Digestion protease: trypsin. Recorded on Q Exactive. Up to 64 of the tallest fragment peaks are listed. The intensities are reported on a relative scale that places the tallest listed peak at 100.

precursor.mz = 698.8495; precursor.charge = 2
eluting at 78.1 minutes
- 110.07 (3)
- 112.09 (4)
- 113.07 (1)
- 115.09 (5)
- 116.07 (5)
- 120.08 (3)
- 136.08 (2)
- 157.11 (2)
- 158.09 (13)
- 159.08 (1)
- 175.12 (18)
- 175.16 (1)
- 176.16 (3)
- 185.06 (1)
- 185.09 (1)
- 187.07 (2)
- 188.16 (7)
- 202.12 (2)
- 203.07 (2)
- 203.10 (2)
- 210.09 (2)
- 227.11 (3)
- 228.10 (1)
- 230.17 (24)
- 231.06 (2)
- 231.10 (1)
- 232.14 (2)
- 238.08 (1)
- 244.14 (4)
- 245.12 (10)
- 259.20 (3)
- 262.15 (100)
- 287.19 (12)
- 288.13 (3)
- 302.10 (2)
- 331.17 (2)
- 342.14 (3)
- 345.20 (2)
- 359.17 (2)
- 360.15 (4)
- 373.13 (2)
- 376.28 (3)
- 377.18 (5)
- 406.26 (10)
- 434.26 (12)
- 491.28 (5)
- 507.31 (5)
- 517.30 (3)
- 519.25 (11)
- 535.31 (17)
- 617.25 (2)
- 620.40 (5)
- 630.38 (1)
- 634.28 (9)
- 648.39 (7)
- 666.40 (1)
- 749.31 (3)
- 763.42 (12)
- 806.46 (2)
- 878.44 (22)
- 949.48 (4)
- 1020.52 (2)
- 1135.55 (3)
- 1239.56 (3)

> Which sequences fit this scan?
[TMT6plex]-GFTLN[Deamidated]DAAN[Deamidated]SR 99%

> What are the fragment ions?
175.12 y1 | 262.15 y2 | 377.18 y3 | 519.25 y5 | 634.28 y6 | 749.31 y7 | 287.19 b1 | 434.26 b2 | 535.31 b3 | 648.39 b4 | 763.42 b5 | 878.44 b6 | 949.48 b7 | 1020.52 b8 | 1135.55 b9 | 157.11 y1-H2O | 158.09 y1-NH3 | 244.14 y2-H2O | 245.12 y2-NH3 | 359.17 y3-H2O | 360.15 y3-NH3 | 617.25 y6-NH3 | 517.30 b3-H2O | 630.38 b4-H2O | 259.20 a1 | 406.26 a2 | 507.31 a3 | 620.40 a4 | 159.08 int. DA-CO | 185.06 int. N[Deamidated]S-H2O | 187.07 int. DA | 203.07 int. N[Deamidated]S | 231.06 int. N[Deamidated]D | 302.10 int. N[Deamidated]DA | 373.13 int. N[Deamidated]DAA | 112.09 imm(R-NH3) | 120.08 imm(F) | 230.17 cleaved tag

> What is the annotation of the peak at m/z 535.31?
The ion b3 accounts for m/z 535.31: the first 3 residues (GFT), charge 1+.